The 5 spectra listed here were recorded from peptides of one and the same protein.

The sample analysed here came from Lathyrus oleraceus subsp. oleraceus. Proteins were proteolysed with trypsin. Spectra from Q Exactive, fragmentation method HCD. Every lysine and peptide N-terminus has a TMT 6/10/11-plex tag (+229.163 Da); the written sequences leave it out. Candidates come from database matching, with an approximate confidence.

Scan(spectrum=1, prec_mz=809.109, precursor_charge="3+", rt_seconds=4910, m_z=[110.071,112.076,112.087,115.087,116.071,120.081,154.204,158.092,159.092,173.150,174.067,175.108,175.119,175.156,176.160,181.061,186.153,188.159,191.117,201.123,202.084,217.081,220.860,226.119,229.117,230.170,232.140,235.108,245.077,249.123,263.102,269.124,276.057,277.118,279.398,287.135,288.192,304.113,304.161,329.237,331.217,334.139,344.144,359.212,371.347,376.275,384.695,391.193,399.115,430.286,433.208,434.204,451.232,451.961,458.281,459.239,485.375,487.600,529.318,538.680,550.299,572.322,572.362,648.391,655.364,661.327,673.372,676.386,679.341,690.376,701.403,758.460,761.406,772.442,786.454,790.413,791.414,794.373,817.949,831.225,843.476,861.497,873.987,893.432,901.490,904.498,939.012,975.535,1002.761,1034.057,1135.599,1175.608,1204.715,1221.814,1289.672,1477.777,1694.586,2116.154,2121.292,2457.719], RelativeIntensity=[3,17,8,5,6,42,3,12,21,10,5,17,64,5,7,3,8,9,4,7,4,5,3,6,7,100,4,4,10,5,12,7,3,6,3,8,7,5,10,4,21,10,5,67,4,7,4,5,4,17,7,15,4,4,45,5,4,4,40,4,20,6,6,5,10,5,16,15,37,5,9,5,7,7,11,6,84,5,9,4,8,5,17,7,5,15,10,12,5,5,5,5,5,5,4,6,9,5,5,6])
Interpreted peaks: 175.12 is y1 | 304.16 is y2 | 451.23 is y3 | 226.12 is y3²⁺ | 550.30 is y4 | 679.34 is y5 | 794.37 is y6 | 893.43 is y7 | 690.38 is y9²⁺ | 761.41 is y11²⁺ | 817.95 is y12²⁺ | 1034.06 is y16²⁺ | 359.21 is b1 | 458.28 is b2 | 529.32 is b3 | 676.39 is b4 | 791.41 is b5 | 904.50 is b6 | 975.54 is b7 | 1175.61 is b9 | 873.99 is b12²⁺ | 158.09 is y1-NH3 | 287.14 is y2-NH3 | 434.20 is y3-NH3 | 661.33 is y5-H2O | 331.22 is a1 | 430.29 is a2 | 648.39 is a4 | 201.12 is DI-CO internal | 217.08 is DE-CO internal | 229.12 is DI internal | 235.11 is FD-CO internal | 245.08 is DE internal | 249.12 is FE-CO internal | 263.10 is FD internal | 277.12 is FE internal | 334.14 is AFD internal | 344.14 is VDE internal | 433.21 is VAFD internal | 572.36 is KVD internal | 701.40 is EKVD internal | 112.09 is immonium R-NH3 | 120.08 is immonium F | 230.17 is tag ion
Proposed sequence: EVAFDIAAEKVDEVFER (prob. 99%)

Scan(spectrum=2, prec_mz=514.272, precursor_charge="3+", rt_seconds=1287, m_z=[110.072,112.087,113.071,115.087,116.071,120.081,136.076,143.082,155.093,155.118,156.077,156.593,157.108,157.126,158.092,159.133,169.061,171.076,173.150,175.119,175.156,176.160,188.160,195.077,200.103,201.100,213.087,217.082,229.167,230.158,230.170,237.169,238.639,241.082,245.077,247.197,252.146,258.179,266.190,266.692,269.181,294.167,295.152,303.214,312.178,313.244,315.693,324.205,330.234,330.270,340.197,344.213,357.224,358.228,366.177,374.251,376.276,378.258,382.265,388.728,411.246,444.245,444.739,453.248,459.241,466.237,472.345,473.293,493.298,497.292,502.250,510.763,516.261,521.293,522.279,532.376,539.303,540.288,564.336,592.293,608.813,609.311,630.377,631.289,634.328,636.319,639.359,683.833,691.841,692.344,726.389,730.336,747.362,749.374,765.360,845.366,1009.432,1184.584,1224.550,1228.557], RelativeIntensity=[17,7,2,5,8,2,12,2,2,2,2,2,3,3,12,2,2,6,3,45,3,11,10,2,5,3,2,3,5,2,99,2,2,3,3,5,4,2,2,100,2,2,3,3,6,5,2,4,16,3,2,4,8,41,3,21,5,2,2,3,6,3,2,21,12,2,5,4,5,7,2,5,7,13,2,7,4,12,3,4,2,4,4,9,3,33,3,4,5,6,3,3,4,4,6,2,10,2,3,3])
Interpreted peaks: 175.12 is y1 | 532.38 is y2 | 266.69 is y2²⁺ | 324.21 is y3²⁺ | 388.73 is y4²⁺ | 453.25 is y5²⁺ | 510.76 is y6²⁺ | 592.29 is y7²⁺ | 358.23 is b1 | 521.29 is b2 | 636.32 is b3 | 765.36 is b4 | 1009.43 is b6 | 157.11 is y1-H2O | 158.09 is y1-NH3 | 258.18 is y2-NH3²⁺ | 630.38 is y3-NH3 | 315.69 is y3-NH3²⁺ | 444.25 is y5-H2O²⁺ | 444.74 is y5-NH3²⁺ | 502.25 is y6-NH3²⁺ | 330.23 is a1 | 493.30 is a2 | 217.08 is DE-CO internal | 245.08 is DE internal | 473.29 is DK internal | 112.09 is immonium R-NH3 | 136.08 is immonium Y | 230.17 is tag ion
Proposed sequence: QYDEEDKR (prob. 99%)

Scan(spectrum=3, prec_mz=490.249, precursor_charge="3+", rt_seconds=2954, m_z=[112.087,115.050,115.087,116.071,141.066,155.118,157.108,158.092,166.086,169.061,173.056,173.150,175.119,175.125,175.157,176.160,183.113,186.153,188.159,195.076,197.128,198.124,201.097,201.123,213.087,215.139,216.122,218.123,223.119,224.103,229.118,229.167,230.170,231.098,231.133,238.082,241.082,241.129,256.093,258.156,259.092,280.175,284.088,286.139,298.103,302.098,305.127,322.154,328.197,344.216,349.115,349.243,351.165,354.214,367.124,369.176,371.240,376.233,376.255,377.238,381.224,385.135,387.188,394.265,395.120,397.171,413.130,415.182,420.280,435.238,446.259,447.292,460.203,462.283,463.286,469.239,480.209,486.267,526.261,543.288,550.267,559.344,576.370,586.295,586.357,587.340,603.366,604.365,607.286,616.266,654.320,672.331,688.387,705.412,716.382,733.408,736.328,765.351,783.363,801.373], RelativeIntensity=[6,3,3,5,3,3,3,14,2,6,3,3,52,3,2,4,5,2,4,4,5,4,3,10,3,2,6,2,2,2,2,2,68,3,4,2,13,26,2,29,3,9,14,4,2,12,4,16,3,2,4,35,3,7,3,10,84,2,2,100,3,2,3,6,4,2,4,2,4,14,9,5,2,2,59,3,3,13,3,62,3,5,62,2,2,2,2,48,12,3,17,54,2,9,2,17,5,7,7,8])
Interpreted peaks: 175.12 is y1 | 322.15 is y2 | 435.24 is y3 | 218.12 is y3²⁺ | 550.27 is y4 | 607.29 is y5 | 736.33 is y6 | 377.24 is b1 | 604.37 is b3 | 733.41 is b4 | 157.11 is y1-H2O | 158.09 is y1-NH3 | 258.16 is y2-CH4SO | 305.13 is y2-NH3 | 371.24 is y3-CH4SO | 486.27 is y4-CH4SO | 543.29 is y5-CH4SO | 672.33 is y6-CH4SO | 801.37 is y7-CH4SO | 586.36 is b3-H2O | 587.34 is b3-NH3 | 716.38 is b4-NH3 | 349.24 is a1 | 463.29 is a2 | 576.37 is a3 | 705.41 is a4 | 173.06 is GD internal | 201.12 is DI-CO internal | 229.12 is DI internal | 231.10 is EE-CO internal | 241.08 is EE-H2O internal | 259.09 is EE internal | 284.09 is EGD-H2O internal | 286.14 is GDI internal | 302.10 is EGD internal | 415.18 is EGDI internal | 112.09 is immonium R-NH3 | 230.17 is tag ion
Proposed sequence: FNLEEGDIM[+15.9949]R (prob. 99%)

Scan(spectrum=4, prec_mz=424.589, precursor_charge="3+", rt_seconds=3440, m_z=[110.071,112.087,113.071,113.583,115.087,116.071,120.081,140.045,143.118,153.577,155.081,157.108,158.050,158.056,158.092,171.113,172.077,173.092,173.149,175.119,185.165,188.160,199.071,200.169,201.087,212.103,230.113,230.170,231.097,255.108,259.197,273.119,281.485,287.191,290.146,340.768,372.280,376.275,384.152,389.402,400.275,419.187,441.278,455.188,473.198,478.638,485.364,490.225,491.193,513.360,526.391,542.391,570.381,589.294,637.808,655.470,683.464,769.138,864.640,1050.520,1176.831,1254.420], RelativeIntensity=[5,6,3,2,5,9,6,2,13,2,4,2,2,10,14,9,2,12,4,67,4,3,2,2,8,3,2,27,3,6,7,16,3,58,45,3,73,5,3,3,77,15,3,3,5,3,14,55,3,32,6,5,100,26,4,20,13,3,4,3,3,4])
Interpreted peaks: 175.12 is y1 | 290.15 is y2 | 419.19 is y3 | 490.23 is y4 | 589.29 is y5 | 287.19 is b1 | 400.28 is b2 | 513.36 is b3 | 570.38 is b4 | 683.46 is b5 | 157.11 is y1-H2O | 158.09 is y1-NH3 | 273.12 is y2-NH3 | 473.20 is y4-NH3 | 259.20 is a1 | 372.28 is a2 | 485.36 is a3 | 655.47 is a5 | 143.12 is IG-CO internal | 171.11 is IG internal | 173.09 is AE-CO internal | 201.09 is AE internal | 112.09 is immonium R-NH3 | 230.17 is tag ion
Proposed sequence: GIIGLVAEDR (prob. 99%)

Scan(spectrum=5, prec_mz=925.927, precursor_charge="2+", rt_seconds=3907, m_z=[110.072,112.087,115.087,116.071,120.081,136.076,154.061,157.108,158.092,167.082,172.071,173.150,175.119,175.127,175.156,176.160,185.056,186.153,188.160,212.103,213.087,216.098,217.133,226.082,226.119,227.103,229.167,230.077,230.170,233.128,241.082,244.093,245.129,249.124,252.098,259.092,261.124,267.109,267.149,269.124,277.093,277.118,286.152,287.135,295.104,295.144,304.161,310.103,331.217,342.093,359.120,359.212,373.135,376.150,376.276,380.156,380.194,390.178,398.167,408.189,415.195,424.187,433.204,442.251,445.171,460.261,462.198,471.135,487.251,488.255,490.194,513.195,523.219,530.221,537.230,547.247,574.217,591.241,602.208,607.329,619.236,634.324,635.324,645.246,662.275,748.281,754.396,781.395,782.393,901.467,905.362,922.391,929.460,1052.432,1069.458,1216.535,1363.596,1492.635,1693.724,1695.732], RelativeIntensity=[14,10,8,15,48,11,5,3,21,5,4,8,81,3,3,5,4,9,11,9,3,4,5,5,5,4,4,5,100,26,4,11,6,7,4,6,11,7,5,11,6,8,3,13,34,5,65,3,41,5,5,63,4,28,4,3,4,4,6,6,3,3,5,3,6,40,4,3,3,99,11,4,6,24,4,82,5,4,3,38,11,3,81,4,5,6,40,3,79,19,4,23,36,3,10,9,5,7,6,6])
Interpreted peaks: 175.12 is y1 | 304.16 is y2 | 433.20 is y3 | 547.25 is y4 | 662.28 is y5 | 922.39 is y7 | 1069.46 is y8 | 1216.54 is y9 | 1363.60 is y10 | 1492.64 is y11 | 359.21 is b1 | 488.26 is b2 | 635.32 is b3 | 782.39 is b4 | 929.46 is b5 | 157.11 is y1-H2O | 158.09 is y1-NH3 | 286.15 is y2-H2O | 287.14 is y2-NH3 | 415.20 is y3-H2O | 530.22 is y4-NH3 | 645.25 is y5-NH3 | 905.36 is y7-NH3 | 1052.43 is y8-NH3 | 331.22 is a1 | 460.26 is a2 | 607.33 is a3 | 754.40 is a4 | 901.47 is a5 | 216.10 is NE-CO internal | 217.13 is FP-CO internal | 226.08 is NE-H2O internal | 230.08 is DN internal | 233.13 is PY-CO internal | 241.08 is EE-H2O internal | 244.09 is NE internal | 245.13 is FP internal | 249.12 is EF-CO internal | 259.09 is EE internal | 261.12 is PY internal | 267.15 is FF-CO internal | 277.12 is EF internal | 295.14 is FF internal | 359.12 is DNE internal | 373.14 is NEE internal | 376.15 is PYD internal | 408.19 is FPY internal | 424.19 is EFF internal | 490.19 is PYDN internal | 523.22 is FPYD internal | 619.24 is PYDNE internal | 748.28 is PYDNEE internal | 112.09 is immonium R-NH3 | 120.08 is immonium F | 136.08 is immonium Y | 230.17 is tag ion
Proposed sequence: EEFFFPYDNEER (prob. 99%)

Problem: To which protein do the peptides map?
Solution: p54 protein (p54, O49927, Pisum sativum).

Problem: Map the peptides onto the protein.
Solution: QYDEEDKR (47-54), GIIGLVAEDR (159-168), FNLEEGDIMR (172-181), EVAFDIAAEKVDEVFER (445-461), EEFFFPYDNEER (463-474).

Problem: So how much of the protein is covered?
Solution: The coverage comes to 57 of 483 residues, or 12%.